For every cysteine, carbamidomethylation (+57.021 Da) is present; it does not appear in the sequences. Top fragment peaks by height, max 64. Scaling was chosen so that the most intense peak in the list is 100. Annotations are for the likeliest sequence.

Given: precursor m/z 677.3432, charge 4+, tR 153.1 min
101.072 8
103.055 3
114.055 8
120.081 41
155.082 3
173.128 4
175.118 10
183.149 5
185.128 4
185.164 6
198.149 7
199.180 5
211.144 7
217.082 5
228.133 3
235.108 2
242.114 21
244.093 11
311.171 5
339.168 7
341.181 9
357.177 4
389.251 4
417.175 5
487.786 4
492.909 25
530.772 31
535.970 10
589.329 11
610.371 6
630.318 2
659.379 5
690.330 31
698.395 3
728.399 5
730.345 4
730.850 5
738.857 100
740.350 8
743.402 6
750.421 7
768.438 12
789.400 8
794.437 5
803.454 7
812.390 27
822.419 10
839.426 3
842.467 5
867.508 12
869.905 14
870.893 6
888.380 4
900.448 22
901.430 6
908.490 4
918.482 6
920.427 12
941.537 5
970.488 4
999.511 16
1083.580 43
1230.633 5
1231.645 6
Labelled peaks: y1 175.118; y3 389.251; y5 589.329; y8^3 311.171; y9^2 530.772; y12^2 690.330; y13^2 738.857; y13^3 492.909; y14^2 812.390; y15^2 869.905; y16^2 920.427; y21^3 789.400; y22^3 822.419; b1 114.055; b2 242.114; b3 341.181; b5 610.371; b7 768.438; b8 867.508; b10 1083.580; b11 1230.633; b7-H2O 750.421; int(PG) 155.082; int(TD) 217.082; int(QV) 228.133; int(DFPG) 417.175; imm. Q 101.072; imm. F 120.081; b11 isotope 1231.645
Peptide call: [+42.0106]-AQVLRGTVTDFPGFDERADAETLR (0.99)
Mods: acetylation on the N-terminus | Molecular formula: C117H184N34O40 | Monoisotopic mass: 2705.3409 Da | Explained intensity: 70% | Bond coverage: 15 of 23 | From protein: Annexin A5 (ANXA5, P08758) | Location: 2-25 | Precursor neutral mass: 2705.344 Da | Order not fixed by the main ion series: L4-R5, G6-T7, G13-D15, R17-D19, A20-E21, T22-L23

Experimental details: Taxonomy: Homo sapiens. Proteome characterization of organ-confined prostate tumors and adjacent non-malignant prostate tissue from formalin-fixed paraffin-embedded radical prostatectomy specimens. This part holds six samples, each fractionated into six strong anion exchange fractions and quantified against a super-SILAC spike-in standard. The sample: material: prostate tissue, FFPE radical prostatectomy; extract: whole cell protein extract, FASP digest; method: super-SILAC spike-in, SAX fractionation, Q Exactive. Enzyme: trypsin. How were the ions fragmented? By HCD.